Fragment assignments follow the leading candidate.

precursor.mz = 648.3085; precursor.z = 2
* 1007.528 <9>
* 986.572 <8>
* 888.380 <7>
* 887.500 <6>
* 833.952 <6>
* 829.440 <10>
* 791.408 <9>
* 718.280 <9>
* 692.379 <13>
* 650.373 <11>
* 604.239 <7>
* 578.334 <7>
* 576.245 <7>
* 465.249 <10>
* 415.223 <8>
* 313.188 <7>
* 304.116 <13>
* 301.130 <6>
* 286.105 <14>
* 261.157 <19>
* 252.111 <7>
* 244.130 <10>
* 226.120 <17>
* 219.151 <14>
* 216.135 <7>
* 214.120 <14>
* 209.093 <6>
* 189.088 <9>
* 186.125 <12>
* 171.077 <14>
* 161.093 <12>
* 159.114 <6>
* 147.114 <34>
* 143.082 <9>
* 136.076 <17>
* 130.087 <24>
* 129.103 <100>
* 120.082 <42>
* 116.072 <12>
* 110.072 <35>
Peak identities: 147.114 (y1) | 261.157 (y2) | 465.249 (y4) | 578.334 (y5) | 692.379 (y6) | 829.440 (y7) | 415.223 (y7++) | 189.088 (b2) | 304.116 (b3) | 604.239 (b5) | 718.280 (b6) | 129.103 (y1-H2O) | 130.087 (y1-NH3) | 244.130 (y2-NH3) | 171.077 (b2-H2O) | 286.105 (b3-H2O) | 161.093 (a2) | 576.245 (a5) | 252.111 (internal HN) | 301.130 (internal YH) | 110.072 (H immonium) | 120.082 (F immonium) | 136.076 (Y immonium)
Best match: STDYHNLGFNK (99%)
Elemental formula: C57H82N16O19
Calculated monoisotopic mass: 1294.5942 Da
Error: +6.3 ppm
Intensity explained: 73%
Bonds covered: 8 of 10
Source protein: Pyrimidine-specific carbamoyl phosphate synthase-aspartate carbamoyl transferase (URA2, A0A1D8PTD1)
Location: 830-840

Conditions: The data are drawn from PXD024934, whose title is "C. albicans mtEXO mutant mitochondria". Taxonomy: Candida albicans. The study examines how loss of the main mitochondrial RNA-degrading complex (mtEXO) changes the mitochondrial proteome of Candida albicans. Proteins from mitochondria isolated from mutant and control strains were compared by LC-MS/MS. Proteolysis: trypsin. Instrument: LTQ Orbitrap Elite, HCD.